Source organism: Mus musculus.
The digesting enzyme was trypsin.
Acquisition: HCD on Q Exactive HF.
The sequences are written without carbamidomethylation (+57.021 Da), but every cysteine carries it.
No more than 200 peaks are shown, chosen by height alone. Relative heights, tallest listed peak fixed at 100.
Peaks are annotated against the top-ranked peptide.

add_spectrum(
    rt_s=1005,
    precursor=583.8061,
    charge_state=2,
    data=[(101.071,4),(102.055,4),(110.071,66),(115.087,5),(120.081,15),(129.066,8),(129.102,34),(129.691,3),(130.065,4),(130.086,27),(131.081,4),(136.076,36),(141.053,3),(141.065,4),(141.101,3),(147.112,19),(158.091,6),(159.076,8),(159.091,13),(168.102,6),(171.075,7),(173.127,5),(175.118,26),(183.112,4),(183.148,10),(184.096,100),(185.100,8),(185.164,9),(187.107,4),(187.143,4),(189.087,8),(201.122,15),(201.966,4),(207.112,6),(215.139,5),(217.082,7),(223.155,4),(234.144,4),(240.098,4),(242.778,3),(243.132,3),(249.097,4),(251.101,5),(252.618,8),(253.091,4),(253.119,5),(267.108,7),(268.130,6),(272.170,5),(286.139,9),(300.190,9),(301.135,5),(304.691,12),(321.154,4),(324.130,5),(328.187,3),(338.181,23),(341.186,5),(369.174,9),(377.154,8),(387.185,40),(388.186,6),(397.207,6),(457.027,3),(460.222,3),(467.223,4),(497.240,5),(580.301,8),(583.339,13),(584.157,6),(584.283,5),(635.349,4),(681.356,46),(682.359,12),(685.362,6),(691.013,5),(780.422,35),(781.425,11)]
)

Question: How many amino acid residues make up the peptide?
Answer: The peptide has 9 residues.

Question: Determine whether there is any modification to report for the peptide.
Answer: Yes. Modification list: succinylation on K3.

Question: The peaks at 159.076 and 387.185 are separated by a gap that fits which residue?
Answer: The difference is 228.109, which corresponds to lysine (K) with succinylation, residue mass 228.111.

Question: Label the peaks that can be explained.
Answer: 175.118 is y1 +R, 338.181 is y2 +Y, 467.223 is y3 +E, 580.301 is y4 +L, 681.356 is y5 +T, 780.422 is y6 +V, 159.076 is b2 +TG, 387.185 is b3 +K[Succinyl], 158.091 is y1-NH3, 321.154 is y2-NH3, 141.065 is b2-H2O, 369.174 is b3-H2O, 131.081 is a2, 102.055 is imm E, 136.076 is imm Y, 388.186 is b3 M+1, 682.359 is y5 M+1, 781.425 is y6 M+1

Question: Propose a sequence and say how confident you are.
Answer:
1. TGK[Succinyl]VTLEYR	very likely

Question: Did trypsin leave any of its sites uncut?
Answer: No.

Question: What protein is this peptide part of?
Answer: Succinate dehydrogenase [ubiquinone] flavoprotein subunit, mitochondrial (Sdha, Q8K2B3), residues 634 to 642.